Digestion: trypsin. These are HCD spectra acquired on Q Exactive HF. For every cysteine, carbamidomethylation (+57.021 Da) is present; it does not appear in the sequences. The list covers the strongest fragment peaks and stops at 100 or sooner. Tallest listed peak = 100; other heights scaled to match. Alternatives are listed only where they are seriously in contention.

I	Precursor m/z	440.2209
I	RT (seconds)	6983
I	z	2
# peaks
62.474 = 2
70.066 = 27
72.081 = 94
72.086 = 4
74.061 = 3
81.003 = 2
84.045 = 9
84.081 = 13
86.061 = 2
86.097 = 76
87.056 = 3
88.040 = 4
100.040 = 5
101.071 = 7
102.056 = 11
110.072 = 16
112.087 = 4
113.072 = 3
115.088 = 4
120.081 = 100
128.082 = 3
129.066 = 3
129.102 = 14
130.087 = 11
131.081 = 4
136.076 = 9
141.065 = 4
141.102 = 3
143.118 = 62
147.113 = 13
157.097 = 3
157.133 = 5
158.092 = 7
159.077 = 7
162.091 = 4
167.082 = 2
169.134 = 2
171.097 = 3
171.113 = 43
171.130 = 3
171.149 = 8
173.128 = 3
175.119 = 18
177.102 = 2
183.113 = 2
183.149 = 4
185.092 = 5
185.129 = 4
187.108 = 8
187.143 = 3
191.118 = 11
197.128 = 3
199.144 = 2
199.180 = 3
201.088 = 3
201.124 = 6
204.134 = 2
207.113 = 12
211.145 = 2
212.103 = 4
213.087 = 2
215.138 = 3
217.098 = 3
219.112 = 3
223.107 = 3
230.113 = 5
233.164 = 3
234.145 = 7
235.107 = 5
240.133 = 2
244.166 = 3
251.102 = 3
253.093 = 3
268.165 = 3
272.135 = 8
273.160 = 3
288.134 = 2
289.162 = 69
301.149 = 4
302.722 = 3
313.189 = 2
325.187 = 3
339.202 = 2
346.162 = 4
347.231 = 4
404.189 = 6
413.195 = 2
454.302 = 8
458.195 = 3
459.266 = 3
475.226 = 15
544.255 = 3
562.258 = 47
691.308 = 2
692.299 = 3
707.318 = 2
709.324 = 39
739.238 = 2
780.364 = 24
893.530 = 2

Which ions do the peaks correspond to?
175.119 -> y1; 289.162 -> y2; 404.189 -> y3; 475.226 -> y4; 562.258 -> y5; 709.324 -> y6; 780.364 -> y7; 171.113 -> b2; 158.092 -> y1-NH3; 272.135 -> y2-NH3; 458.195 -> y4-NH3; 692.299 -> y6-NH3; 346.162 -> y6-H2O^2; 143.118 -> a2; 131.081 -> int SA-CO; 141.065 -> int SA-H2O; 159.077 -> int SA; 191.118 -> int AF-CO; 207.113 -> int FS-CO; 217.098 -> int FS-H2O; 219.112 -> int AF; 235.107 -> int FS; 72.081 -> imm V; 87.056 -> imm N; 88.040 -> imm D; 112.087 -> imm R-NH3; 120.081 -> imm F

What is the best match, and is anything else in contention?
VAFSADNR
Confidence in the match: 99%

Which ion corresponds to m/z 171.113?
mz=171.113; ion=b2; description=the first 2 residues (VA), charge 1+

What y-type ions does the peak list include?
y1, y2, y3, y4, y5, y6 and y7.